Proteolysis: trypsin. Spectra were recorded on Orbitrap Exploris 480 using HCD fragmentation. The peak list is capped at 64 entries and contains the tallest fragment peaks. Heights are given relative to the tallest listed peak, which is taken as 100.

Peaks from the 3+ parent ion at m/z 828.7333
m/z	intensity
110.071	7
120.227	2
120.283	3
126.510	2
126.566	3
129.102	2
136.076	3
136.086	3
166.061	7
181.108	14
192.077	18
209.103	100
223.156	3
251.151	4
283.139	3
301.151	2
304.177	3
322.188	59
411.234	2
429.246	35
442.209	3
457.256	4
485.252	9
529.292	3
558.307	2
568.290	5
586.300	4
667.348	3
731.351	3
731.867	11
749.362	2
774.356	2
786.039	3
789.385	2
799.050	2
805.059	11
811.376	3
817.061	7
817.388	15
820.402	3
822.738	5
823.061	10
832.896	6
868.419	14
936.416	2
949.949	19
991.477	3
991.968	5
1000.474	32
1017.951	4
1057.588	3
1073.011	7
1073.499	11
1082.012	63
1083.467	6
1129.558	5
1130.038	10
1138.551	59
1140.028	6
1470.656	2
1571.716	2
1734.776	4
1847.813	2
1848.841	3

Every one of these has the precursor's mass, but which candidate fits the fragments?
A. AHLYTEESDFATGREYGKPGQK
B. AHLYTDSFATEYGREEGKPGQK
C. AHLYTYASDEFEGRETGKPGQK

AHLYTYASDEFEGRETGKPGQK, labeled C.

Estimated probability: 99%
Peak identities: imm(H) (110.071), y1-H2O+ (129.102), imm(Y) (136.076), a2+ (181.108), b2+ (209.103), int HL-CO (223.156), int HL (251.151), int PGQ (283.139), b3-H2O+ (304.177), b3+ (322.188), y4-H2O+ (411.234), y4+ (429.246), a4+ (457.256), b4+ (485.252), y10++ (529.292), a5+ (558.307), b5-H2O+ (568.290), b5+ (586.300), y12++ (667.348), b6-H2O+ (731.351), y13++ (731.867), b6+ (749.362), y14++ (789.385), y21+++ (805.059), b7+ (820.402), p-NH3+++ (823.061), y15++ (832.896), y16++ (868.419), y17++ (949.949), y18-H2O++ (991.477), y18-NH3++ (991.968), y18++ (1000.474), y19-NH3++ (1073.499), y19++ (1082.012), y20-NH3++ (1130.038), y20++ (1138.551)